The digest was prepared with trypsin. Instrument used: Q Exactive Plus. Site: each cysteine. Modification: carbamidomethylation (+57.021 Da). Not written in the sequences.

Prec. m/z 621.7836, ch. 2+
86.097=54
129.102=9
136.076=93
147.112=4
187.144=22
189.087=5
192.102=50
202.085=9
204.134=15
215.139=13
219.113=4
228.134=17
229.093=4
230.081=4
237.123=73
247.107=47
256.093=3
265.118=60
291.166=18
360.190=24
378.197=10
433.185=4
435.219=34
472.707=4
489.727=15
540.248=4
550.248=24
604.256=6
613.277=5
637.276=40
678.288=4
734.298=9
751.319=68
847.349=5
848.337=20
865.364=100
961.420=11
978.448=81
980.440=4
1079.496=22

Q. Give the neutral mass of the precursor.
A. First m/z − 1.00728, then × 2: 1241.553 Da.

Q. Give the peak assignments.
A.
147.112  y1 +K
204.134  y2 +G
291.166  y3 +S
435.219  y5 +GS
550.248  y6 +D
637.276  y7 +S
751.319  y8 +N
433.185  y9^2+ +N
978.448  y10 +L
489.727  y10^2+
1079.496  y11 +T
540.248  y11^2+
265.118  b2 +YT
378.197  b3 +L
865.364  b8
129.102  y1-18
734.298  y8-17
961.420  y10-17
247.107  b2-18
360.190  b3-18
847.349  b8-18
848.337  b8-17
237.123  a2
187.144  internal TL-28
215.139  internal TL
228.134  internal LN
229.093  internal NN
86.097  immonium L/I
136.076  immonium Y

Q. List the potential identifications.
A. YTLNNSDGSSGK (high, 99%)

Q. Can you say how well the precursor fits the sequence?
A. Using the theoretical m/z of 621.7835, one obtains an error of +0.2 ppm.

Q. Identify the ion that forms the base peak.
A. m/z 865.364 is b8: the first 8 residues (YTLNNSDG), charge 1+.

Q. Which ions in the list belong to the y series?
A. y1, y2, y3, y5, y6, y7, y8, y9, y10 and y11.